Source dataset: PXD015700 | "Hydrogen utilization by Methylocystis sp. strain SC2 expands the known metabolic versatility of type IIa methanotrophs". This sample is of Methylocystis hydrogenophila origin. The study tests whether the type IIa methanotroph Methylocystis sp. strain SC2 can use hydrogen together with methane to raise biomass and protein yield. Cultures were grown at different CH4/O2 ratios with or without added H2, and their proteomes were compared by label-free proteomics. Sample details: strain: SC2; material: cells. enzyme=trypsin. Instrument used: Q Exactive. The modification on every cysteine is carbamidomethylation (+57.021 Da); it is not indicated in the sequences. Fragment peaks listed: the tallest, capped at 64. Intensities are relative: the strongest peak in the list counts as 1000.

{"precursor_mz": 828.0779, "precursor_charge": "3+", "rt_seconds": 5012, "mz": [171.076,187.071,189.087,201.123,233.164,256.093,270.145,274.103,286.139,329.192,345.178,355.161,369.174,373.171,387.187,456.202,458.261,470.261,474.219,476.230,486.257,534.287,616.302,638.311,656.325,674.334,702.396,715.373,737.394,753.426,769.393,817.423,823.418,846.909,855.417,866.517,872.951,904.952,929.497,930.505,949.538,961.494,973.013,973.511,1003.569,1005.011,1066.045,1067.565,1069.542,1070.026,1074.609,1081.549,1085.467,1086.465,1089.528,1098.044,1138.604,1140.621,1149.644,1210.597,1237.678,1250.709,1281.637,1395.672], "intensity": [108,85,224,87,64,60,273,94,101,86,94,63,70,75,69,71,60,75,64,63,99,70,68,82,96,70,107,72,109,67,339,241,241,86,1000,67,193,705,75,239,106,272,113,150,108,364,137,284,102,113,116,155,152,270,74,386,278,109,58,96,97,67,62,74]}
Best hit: TSVGESLVGDGNEVAHIDLIM(ox)GPR
Certainty: near certain
Chemical formula: C104H172N30O38S
Calculated monoisotopic mass: 2481.2170 Da
Precursor error: -2.0 ppm
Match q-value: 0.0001
Protein: 5,6,7,8-tetrahydromethanopterin hydro-lyase (fae, A0A3G8M758)
Position in protein: 27-50
Neutral mass: 2481.212 Da
Residues whose order the peaks leave open: T1-S2, G9-D10, G11-E13, G22-R24
Explained peaks: 855.417 y16++ | 904.952 y17++ | 1098.044 y21++ | 1005.011 y19++ | 769.393 y14++ | 1067.565 y9 | 1138.604 y10 | 270.145 b3-H2O | 961.494 y18++ | 823.418 y16-CH4SO++ | 817.423 y7 | 930.505 y8 | 189.087 b2 | 872.951 y17-CH4SO++ | 973.511 y19-CH4SO++ isotope | 1066.045 y21-CH4SO++ | 1074.609 y10-CH4SO | 973.013 y19-CH4SO++ | 737.394 y14-CH4SO++ | 1003.569 y9-CH4SO | 171.076 b2-H2O | 702.396 y6 | 286.139 VGE internal | 1237.678 y11 | 656.325 b7-H2O | 274.103 GES internal | 345.178 b4 | 201.123 SL internal | 329.192 y3 | 846.909 y16-NH3++ | 187.071 GE internal | 929.497 y18-CH4SO++ | 373.171 SVGE internal | 1089.528 y21-NH3++ | 534.287 y9++ | 674.334 b7 | 387.187 GESL internal | 753.426 y7-CH4SO | 474.219 b5 | 476.230 y4 | 256.093 GES-H2O internal